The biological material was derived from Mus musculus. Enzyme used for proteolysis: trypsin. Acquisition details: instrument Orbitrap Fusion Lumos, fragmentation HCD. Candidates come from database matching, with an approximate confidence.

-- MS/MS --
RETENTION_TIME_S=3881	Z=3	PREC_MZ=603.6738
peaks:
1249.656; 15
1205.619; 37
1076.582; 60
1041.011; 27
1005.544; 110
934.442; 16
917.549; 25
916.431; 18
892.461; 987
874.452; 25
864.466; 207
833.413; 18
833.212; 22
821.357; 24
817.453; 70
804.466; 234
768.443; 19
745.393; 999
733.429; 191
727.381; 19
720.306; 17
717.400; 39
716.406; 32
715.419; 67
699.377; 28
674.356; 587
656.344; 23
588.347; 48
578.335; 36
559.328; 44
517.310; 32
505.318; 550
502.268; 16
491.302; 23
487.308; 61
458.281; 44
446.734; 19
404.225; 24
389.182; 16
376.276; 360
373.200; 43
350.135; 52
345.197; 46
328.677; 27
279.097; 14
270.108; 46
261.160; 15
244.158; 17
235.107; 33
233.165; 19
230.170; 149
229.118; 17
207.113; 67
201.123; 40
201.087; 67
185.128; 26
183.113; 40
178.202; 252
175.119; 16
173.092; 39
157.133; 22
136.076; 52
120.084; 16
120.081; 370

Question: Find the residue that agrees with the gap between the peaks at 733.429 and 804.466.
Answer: The observed gap, 71.037, agrees with the residue mass of alanine (A), 71.037.

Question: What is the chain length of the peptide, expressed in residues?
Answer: 12 residues long.

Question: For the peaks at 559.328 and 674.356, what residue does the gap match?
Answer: That is a gap of 115.028, so it matches aspartate (D) (residue mass 115.027).

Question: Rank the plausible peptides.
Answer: [+229.1629]-DLTDAFLAEVEK[+229.1629] - 0.99

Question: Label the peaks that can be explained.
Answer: 120.08 (Imm-F); 157.13 (int. LA-CO); 173.09 (int. AE-CO); 185.13 (int. LA); 201.09 (int. AE); 201.12 (int. EV-CO); 229.12 (int. EV); 230.17 (intact tag); 233.17 (int. FL-CO); 244.16 (y2-H2O++); 261.16 (int. FL); 345.20 (b1); 376.28 (y1); 458.28 (b2); 487.31 (y2-H2O); 505.32 (y2); 559.33 (b3); 656.34 (b4-H2O); 674.36 (b4); 715.42 (y4-H2O); 716.41 (y4-NH3); 717.40 (a5); 727.38 (b5-H2O); 733.43 (y4); 745.39 (b5); 804.47 (y5); 864.47 (a6); 874.45 (b6-H2O); 892.46 (b6); 917.55 (y6); 1005.54 (b7); 1076.58 (b8); 1205.62 (b9)

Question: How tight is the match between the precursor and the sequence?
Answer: The calculated m/z equals 603.6731; accordingly, the error equals +1.2 ppm.

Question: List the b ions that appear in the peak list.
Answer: b1, b2, b3, b4, b5, b6, b7, b8 and b9.

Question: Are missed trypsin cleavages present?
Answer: No missed cleavages.

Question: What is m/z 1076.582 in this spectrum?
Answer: The annotation at m/z 1076.582 is b8, which stands for the first 8 residues (DLTDAFLA), charge 1+.